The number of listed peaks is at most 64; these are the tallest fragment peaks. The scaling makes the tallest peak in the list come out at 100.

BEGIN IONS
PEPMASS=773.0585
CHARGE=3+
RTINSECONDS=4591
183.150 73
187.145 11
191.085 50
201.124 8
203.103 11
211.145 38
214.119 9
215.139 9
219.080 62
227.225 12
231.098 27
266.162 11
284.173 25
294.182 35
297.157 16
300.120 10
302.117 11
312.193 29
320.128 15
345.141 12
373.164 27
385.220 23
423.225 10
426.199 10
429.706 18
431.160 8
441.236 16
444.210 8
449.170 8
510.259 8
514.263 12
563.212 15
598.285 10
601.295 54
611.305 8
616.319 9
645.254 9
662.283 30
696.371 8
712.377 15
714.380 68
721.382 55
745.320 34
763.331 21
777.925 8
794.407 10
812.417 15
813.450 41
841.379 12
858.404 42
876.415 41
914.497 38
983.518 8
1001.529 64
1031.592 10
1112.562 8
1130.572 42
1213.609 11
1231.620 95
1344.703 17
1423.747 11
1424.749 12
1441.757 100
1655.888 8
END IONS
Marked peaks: 183.150 [internal-LP-CO], 187.145 [internal-TL-CO], 191.085 [a2], 201.124 [internal-VT], 203.103 [internal-TE-CO], 211.145 [internal-LP], 214.119 [internal-NV], 215.139 [internal-TL], 219.080 [b2], 231.098 [internal-TE], 266.162 [y2-H2O], 284.173 [y2], 294.182 [internal-TLP-H2O], 302.117 [b3-H2O], 312.193 [internal-TLP], 320.128 [b3], 345.141 [internal-TEN], 385.220 [y3], 431.160 [b4-H2O], 441.236 [internal-PITE], 444.210 [internal-TENV], 449.170 [b4], 514.263 [y4], 563.212 [b5], 598.285 [b6-CH4SO], 601.295 [y5], 616.319 [y11++], 645.254 [b6-NH3], 662.283 [b6], 696.371 [y6-H2O], 712.377 [y13-H2O++], 714.380 [y6], 721.382 [y13++], 745.320 [b7-H2O], 763.331 [b7], 777.925 [y14++], 812.417 [b8-CH4SO], 813.450 [y7], 858.404 [b8-H2O], 876.415 [b8], 914.497 [y8], 983.518 [y9-H2O], 1001.529 [y9], 1112.562 [y10-H2O], 1130.572 [y10], 1213.609 [y11-H2O], 1231.620 [y11], 1344.703 [y12], 1423.747 [y13-H2O], 1424.749 [y13-H2O iso1], 1441.757 [y13], 1655.888 [y15]
Candidate peptides:
1) M[Oxidation]ATENVTLPITESTVLSETHK (0.99)
Molecular formula: C98H165N25O37S; Matched intensity: 90%; Cleavages seen: 18 of 20; Precursor neutral mass: 2316.154 Da; Residues whose order the peaks leave open: M1-A2, H20-K21

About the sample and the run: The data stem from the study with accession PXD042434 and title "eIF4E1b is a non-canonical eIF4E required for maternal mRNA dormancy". Sample species: Danio rerio. Proteins were subjected to digestion with trypsin. Ion dissociation was performed by HCD.